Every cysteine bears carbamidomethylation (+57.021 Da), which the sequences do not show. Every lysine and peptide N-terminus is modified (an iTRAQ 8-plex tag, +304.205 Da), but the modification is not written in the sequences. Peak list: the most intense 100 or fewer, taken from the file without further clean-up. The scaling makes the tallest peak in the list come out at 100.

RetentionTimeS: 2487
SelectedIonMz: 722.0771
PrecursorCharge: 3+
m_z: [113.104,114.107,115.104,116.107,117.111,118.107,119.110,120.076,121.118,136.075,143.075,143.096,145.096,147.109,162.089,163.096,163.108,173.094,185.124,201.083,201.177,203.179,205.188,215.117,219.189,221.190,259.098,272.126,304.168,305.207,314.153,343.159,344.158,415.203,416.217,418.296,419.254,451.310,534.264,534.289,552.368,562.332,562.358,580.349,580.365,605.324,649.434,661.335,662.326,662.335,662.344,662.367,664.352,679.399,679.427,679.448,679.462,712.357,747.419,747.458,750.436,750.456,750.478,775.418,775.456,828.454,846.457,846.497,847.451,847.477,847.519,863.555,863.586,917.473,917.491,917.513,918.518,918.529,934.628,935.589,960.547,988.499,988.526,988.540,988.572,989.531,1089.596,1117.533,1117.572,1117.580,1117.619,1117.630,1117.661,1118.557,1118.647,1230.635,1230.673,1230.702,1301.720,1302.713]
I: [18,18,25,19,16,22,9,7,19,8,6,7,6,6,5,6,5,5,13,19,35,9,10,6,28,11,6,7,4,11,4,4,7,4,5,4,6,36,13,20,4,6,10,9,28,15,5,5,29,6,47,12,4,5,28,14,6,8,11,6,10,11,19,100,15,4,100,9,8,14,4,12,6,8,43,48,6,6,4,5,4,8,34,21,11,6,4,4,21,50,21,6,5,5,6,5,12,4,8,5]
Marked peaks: y1 451.31, y2 580.37, y3 679.43, y4 750.46, y5 863.56, b1 419.25, b2 534.29, b3 605.32, b4 662.34, b5 775.42, b6 846.46, b7 917.49, b8 988.54, b9 1117.58, b10 1230.67, b11 1301.72, y2-H2O 562.36, y8-NH3++ 580.35, y9-NH3 1230.70, b6-H2O 828.45, a8 960.55, internal-AAE 272.13, reporter 113.10, reporter 114.11, reporter 115.10, reporter 116.11, reporter 117.11, reporter 118.11, reporter 119.11, reporter 121.12, b11 M+1 1302.71
Possible sequences:
* NDAGLAAAELALAVEK (near certain, 99%)
Mods: only the fixed ones; Formula: C81[13C]14H162N24[15N]2O30; Monoisotopic mass: 2163.2361 Da; Error: -12.3 ppm; Matched intensity: 52%; Bond coverage: 15 of 15; Stretches of unproven order: none

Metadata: The analysed material came from Arachis hypogaea. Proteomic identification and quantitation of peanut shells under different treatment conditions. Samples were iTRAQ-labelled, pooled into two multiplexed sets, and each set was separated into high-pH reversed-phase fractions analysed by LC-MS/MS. Enzyme: trypsin. Instrument | TripleTOF 5600.